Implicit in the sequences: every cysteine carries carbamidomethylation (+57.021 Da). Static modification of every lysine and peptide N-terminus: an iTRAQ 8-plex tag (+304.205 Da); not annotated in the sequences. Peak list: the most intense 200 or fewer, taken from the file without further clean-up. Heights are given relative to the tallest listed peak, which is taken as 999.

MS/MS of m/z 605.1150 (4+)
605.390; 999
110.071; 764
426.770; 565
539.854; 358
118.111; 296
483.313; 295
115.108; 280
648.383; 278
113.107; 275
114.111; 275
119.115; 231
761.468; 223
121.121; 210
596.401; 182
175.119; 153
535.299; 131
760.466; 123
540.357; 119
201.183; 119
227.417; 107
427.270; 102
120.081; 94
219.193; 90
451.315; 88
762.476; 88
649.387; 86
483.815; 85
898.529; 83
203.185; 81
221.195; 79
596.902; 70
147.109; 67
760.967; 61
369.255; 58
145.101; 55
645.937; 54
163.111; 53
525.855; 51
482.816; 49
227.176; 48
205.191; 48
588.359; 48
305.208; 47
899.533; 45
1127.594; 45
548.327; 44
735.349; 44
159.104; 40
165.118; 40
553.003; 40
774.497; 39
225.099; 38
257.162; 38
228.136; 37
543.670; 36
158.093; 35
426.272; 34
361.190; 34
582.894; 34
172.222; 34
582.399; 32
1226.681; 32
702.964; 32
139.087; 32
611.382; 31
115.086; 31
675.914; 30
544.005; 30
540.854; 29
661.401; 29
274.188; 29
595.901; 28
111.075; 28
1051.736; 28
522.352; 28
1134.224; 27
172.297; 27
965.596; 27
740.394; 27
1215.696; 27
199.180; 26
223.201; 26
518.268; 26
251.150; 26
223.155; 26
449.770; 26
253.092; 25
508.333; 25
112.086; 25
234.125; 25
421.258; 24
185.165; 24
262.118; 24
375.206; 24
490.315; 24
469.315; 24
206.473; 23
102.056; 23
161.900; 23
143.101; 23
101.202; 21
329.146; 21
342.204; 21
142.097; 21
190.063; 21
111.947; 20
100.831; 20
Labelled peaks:
* 110.071 = Imm-H
* 111.075 = Imm-H isotope
* 112.086 = Imm-R-NH3
* 113.107 = reporter
* 114.111 = reporter
* 115.108 = reporter
* 118.111 = reporter
* 119.115 = reporter
* 121.121 = reporter
* 158.093 = y1-NH3
* 175.119 = y1
* 199.180 = internal-IL-CO
* 223.155 = internal-HL-CO
* 225.099 = internal-DH-CO
* 227.176 = internal-IL
* 228.136 = internal-LN
* 234.125 = internal-NF-CO
* 251.150 = internal-HL
* 253.092 = internal-DH
* 257.162 = y2-NH3
* 262.118 = internal-NF
* 274.188 = y2
* 329.146 = internal-VND
* 342.204 = internal-DIL
* 361.190 = internal-NFV
* 369.255 = b1++
* 375.206 = internal-LNF
* 421.258 = y3
* 426.770 = b2++
* 427.270 = b2++ isotope
* 449.770 = y7++
* 483.313 = b3++
* 483.815 = b3++ isotope
* 518.268 = y4-NH3
* 535.299 = y4
* 539.854 = b4++
* 540.357 = b4++ isotope
* 540.854 = b4++ 2nd isotope
* 553.003 = b9+++
* 596.401 = b5++
* 596.902 = b5++ isotope
* 645.937 = b6++
* 648.383 = y5
* 649.387 = y5 isotope
* 702.964 = b7++
* 760.466 = b8++
* 760.967 = b8++ isotope
* 761.468 = y6
* 762.476 = y6 isotope
* 898.529 = y7
* 899.533 = y7 isotope
* 1127.594 = y9
* 1226.681 = y10
Likeliest peptide: KDILLVNDHLLNFVR (prob. 99%)
PTMs: only the fixed ones | Calculated monoisotopic mass: 2416.4416 Da | Mass error: -4.4 ppm | Bonds covered: 14 of 14 | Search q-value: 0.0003 | Species: Capra hircus | Residues whose order the peaks leave open: none

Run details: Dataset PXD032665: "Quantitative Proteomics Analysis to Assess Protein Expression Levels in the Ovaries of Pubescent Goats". The material is from Capra hircus. Experimental condition: strain: Anhui white goat; material: ovary; itraq mix: prepubertal and pubertal ovaries. The enzyme used for digestion was trypsin. The spectra were recorded on Q Exactive HF.